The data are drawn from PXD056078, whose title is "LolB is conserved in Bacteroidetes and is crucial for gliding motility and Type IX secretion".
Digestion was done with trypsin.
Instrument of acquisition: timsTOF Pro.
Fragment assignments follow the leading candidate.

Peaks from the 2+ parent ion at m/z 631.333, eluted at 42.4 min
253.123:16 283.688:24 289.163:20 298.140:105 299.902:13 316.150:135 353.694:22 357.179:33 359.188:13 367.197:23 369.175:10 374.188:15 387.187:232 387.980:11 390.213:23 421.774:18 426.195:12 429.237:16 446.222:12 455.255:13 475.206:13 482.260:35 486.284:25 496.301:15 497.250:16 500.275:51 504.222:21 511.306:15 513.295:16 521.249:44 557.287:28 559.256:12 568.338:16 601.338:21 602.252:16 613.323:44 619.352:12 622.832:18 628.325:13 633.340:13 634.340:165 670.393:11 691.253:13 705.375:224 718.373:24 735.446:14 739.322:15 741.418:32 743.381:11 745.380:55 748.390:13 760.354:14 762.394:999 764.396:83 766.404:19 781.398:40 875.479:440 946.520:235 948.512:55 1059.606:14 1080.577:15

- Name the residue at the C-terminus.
  Arginine (R)

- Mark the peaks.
  390.213 is y(3) +NTR | 521.249 is y(4) +M | 634.340 is y(5) +L | 705.375 is y(6) +A | 762.394 is y(7) +G | 875.479 is y(8) +I | 946.520 is y(9) +A | 1059.606 is y(10) +L | 316.150 is b(3) +DSL | 387.187 is b(4) +A | 500.275 is b(5) +I | 557.287 is b(6) +G | 628.325 is b(7) +A | 741.418 is b(8) +L | 504.222 is y(4)-NH3 | 745.380 is y(7)-NH3 | 429.237 is y(8)-H2O 2+ | 298.140 is b(3)-H2O | 369.175 is b(4)-H2O | 482.260 is b(5)-H2O

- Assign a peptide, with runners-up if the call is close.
  1. DSLAIGALMNTR	confident

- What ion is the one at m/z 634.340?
  mz=634.340; ion=y(5); description=the last 5 residues (LMNTR), charge 1+

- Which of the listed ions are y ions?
  y3, y4, y5, y6, y7, y8, y9 and y10.